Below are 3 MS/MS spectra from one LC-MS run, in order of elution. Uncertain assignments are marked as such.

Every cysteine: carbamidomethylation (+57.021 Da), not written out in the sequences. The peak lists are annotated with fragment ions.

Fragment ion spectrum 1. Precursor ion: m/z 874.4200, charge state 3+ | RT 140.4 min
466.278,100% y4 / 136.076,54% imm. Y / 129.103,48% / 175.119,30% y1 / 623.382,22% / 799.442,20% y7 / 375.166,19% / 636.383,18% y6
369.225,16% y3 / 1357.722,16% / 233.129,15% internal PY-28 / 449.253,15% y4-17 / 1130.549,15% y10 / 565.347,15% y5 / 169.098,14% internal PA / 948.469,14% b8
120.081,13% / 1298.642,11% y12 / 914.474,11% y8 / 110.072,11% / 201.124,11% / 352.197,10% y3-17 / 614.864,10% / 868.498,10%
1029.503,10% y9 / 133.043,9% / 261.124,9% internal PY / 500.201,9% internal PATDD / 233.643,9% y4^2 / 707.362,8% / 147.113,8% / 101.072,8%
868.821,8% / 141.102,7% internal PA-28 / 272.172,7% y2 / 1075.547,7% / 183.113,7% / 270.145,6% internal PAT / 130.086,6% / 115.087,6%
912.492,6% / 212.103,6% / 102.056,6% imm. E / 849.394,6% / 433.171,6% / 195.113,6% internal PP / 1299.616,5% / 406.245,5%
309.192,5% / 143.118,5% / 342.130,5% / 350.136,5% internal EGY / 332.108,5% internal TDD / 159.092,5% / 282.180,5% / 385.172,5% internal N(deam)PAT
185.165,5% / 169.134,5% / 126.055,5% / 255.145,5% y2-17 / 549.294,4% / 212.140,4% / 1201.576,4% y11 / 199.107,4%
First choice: VKEEGYELPYN(deam)PATDDYAVPPPR, probability 85%; or VKEEGYELPYNPATDDYAVPPPR isolated at M+1, probability 10%
Precursor mass error: +1.9 ppm
Observed mass: 2620.238 Da

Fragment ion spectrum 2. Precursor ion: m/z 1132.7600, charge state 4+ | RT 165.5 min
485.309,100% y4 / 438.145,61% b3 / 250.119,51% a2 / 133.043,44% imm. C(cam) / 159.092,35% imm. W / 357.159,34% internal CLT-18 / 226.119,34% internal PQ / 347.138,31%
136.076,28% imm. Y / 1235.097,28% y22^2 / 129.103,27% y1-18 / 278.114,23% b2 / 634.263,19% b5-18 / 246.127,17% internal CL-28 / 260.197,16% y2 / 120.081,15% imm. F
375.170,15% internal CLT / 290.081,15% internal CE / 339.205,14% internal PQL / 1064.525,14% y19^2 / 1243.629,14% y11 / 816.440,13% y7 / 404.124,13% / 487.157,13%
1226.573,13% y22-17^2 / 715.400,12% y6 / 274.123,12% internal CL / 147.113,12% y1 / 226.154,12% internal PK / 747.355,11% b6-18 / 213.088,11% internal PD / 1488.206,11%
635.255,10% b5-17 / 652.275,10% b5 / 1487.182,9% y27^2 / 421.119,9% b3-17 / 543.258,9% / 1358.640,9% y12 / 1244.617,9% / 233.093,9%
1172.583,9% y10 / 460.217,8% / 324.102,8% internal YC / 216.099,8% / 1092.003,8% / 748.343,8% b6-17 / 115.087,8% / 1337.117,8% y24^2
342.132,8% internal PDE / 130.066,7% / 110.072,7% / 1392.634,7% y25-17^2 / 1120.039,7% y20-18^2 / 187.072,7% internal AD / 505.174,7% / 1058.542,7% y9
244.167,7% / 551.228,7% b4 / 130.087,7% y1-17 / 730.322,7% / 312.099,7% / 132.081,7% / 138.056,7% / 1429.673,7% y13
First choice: NYCLTLWCEN(deam)TVGDQGFPDEPKESEKADANNQTTEPQLK, probability 70%; or NYCLTLWCENTVGDQGFPDEPKESEKADANNQTTEPQLK isolated at M+1, probability 10%; or NYCLTLWCENTVGDQ(deam)GFPDEPKESEKADANNQTTEPQLK, probability 5%
Observed mass: 4527.011 Da

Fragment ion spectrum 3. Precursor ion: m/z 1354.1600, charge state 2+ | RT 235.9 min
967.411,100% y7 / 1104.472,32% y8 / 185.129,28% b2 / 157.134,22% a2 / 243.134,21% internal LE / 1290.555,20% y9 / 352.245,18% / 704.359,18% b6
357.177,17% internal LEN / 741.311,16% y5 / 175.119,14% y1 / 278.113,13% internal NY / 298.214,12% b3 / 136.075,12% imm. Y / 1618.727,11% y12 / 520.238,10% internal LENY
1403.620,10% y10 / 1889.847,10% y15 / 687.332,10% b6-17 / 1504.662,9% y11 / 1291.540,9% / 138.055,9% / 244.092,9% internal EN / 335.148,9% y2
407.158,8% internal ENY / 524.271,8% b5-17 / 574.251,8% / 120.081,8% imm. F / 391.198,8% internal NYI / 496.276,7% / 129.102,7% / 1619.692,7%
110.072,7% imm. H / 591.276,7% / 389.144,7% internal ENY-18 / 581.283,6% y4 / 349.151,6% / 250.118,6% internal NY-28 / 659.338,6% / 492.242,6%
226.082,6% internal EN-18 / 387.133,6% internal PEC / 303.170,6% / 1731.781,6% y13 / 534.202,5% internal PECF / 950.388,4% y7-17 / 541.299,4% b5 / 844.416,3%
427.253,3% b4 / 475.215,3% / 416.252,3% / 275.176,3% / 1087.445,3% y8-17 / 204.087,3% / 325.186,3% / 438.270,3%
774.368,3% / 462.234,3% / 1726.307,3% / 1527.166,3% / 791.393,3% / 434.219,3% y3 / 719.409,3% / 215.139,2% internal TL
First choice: AILENYISALNTLWHPECFVCR isolated at M+1, probability 90%
Observed mass: 2706.305 Da (M+1 peak)

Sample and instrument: Biological source: Homo sapiens. The study maps proteome changes in primary human peripheral blood mononuclear cells upon inflammatory stimulation and subsequent dexamethasone treatment. This dataset holds the cytoplasmic protein fraction of untreated control cells from three donors, each analysed as four subsamples with two runs each. Sample details: material: peripheral blood mononuclear cells; treatment: untreated control; extract: cytoplasmic proteins; method: LC-MS/MS, Q Exactive. The digestion used trypsin. Peptides were fragmented with HCD.